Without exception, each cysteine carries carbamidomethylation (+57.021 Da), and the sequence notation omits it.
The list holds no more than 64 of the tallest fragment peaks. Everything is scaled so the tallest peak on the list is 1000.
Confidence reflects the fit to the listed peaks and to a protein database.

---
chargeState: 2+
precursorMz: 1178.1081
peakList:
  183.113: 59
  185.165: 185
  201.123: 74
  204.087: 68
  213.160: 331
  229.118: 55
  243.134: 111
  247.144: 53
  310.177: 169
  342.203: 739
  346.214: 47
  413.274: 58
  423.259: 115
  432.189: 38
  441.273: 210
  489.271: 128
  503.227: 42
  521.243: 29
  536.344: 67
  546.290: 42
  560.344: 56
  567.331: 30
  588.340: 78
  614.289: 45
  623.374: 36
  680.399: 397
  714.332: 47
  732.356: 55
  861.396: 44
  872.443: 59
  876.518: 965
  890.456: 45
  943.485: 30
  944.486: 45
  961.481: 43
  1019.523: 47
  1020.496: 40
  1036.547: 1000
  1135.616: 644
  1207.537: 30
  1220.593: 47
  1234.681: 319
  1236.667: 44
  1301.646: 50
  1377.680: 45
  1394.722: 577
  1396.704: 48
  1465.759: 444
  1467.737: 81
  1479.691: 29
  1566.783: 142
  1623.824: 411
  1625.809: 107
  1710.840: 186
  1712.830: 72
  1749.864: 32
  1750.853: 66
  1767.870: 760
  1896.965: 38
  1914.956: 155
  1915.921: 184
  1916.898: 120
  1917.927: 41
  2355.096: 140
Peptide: VLEVFGSGTACVVCPVGSLLYK
Confidence: almost certain, 99%
Formula: C106H171N25O31S2; Calculated mass: 2354.2014 Da; Share of listed intensity explained: 87%; Cleavages seen: 18 of 21; Protein match: Branched-chain-amino-acid aminotransferase, mitochondrial isoform X1 (bcat2, A0AC58ILX1)
Assignments:
183.113 internal SL-H2O
185.165 a2
201.123 internal SL
213.160 b2
229.118 internal EV
243.134 internal LE
247.144 internal VF
310.177 y2
342.203 b3
413.274 a4
423.259 y3
432.189 internal TACV
441.273 b4
489.271 internal LEVF
536.344 y4
560.344 a5
588.340 b5
623.374 y5
680.399 y6
872.443 b9-H2O
876.518 y8
890.456 b9
943.485 b10-H2O
961.481 b10
1019.523 y9-NH3
1036.547 y9
1135.616 y10
1220.593 b12
1234.681 y11
1301.646 b13-H2O
1377.680 y12-NH3
1394.722 y12
1465.759 y13
1479.691 b14
1566.783 y14
1623.824 y15
1710.840 y16
1749.864 y17-H2O
1750.853 y17-NH3
1767.870 y17
1896.965 y18-H2O
1914.956 y18

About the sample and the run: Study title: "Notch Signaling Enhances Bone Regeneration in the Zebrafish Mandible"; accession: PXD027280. Organism of origin: Danio rerio. Experimental condition: material: regenerating mandible tissue. Enzyme used for proteolysis: trypsin. Source instrument: Q Exactive HF. The software merged each recognised isotope cluster into one peak at charge 1.